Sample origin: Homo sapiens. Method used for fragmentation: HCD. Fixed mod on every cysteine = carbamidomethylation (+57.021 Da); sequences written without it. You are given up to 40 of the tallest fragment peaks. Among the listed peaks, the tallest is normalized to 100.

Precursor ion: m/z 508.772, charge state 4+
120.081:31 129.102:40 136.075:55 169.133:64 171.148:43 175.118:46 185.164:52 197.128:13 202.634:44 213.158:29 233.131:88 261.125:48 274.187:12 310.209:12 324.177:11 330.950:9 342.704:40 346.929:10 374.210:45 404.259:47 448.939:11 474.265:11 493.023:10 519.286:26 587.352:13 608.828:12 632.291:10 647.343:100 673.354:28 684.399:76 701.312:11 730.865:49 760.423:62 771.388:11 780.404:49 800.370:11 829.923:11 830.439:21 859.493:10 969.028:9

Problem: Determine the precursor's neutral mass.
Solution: 2031.059 Da, obtained as 4 × (m/z − 1.00728).

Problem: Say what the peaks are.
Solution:
y1: 175.12
int. IV-CO: 185.16
b2-CH4SO: 197.13
y3^2+: 202.63
int. IV: 213.16
a2: 233.13
b2: 261.13
b3-CH4SO: 310.21
y6^2+: 324.18
b3: 374.21
y3: 404.26
y4: 519.29
y11^2+: 608.83
y6: 647.34
y12^2+: 673.35
y13^2+: 730.87
y7: 760.42
y14-H2O^2+: 771.39
y14^2+: 780.40
y15^2+: 829.92
y8: 859.49

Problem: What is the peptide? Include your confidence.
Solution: M[+15.9949]LIVVDENDKVIGADTKR (99%)

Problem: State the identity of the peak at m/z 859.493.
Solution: The annotation at m/z 859.493 is y8, which stands for the last 8 residues (VIGADTKR), charge 1+.

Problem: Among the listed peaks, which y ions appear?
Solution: y1, y3, y4, y6, y7, y8, y11, y12, y13, y14 and y15.

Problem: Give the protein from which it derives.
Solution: Isopentenyl-diphosphate delta-isomerase 2 (IDI2, Q9BXS1), residues 20 to 37.